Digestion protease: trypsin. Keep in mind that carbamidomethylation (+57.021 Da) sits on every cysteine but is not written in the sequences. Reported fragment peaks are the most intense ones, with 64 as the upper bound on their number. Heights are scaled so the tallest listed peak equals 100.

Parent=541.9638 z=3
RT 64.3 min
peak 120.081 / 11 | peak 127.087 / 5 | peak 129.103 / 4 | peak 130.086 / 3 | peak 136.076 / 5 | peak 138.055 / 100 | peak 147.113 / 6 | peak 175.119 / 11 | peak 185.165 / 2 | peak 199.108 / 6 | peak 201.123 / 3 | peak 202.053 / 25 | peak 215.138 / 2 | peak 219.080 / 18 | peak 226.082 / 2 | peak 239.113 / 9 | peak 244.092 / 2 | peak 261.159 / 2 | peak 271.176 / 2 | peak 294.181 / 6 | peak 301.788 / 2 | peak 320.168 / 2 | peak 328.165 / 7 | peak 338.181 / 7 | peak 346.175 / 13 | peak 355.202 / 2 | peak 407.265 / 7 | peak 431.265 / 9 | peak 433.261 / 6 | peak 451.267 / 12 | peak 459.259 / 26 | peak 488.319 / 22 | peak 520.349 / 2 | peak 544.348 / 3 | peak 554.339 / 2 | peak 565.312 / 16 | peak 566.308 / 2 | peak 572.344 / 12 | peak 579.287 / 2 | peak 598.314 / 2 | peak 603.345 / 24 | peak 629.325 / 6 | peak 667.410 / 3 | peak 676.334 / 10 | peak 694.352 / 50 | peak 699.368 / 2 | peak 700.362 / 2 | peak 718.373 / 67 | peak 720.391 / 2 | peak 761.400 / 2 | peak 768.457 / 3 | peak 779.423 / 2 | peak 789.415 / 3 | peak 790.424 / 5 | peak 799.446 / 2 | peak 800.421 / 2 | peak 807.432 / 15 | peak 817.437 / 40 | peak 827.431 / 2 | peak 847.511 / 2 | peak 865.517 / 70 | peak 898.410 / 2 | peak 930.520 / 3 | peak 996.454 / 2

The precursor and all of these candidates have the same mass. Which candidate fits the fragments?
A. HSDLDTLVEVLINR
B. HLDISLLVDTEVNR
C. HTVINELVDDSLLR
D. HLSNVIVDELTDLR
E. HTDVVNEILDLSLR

Answer: C, HTVINELVDDSLLR. How many b and y ions match? 1 for A, 1 for B, 12 for C, 2 for D and 4 for E.

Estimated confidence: very high, 99%
Annotated peaks:
y1 +R 175.119
y4 +SLL 488.319
y5 +D 603.345
y6 +D 718.373
y7 +V 817.437
y8 +L 930.520
b2 +HT 239.113
b3 +V 338.181
b4 +I 451.267
b5 +N 565.312
b6 +E 694.352
b7 +L 807.432
y2-NH3 271.176
y6-H2O 700.362
y7-NH3 800.421
b3-H2O 320.168
b4-H2O 433.261
b6-H2O 676.334
b7-H2O 789.415
internal TV 201.123
internal NE-H2O 226.082
internal NE 244.092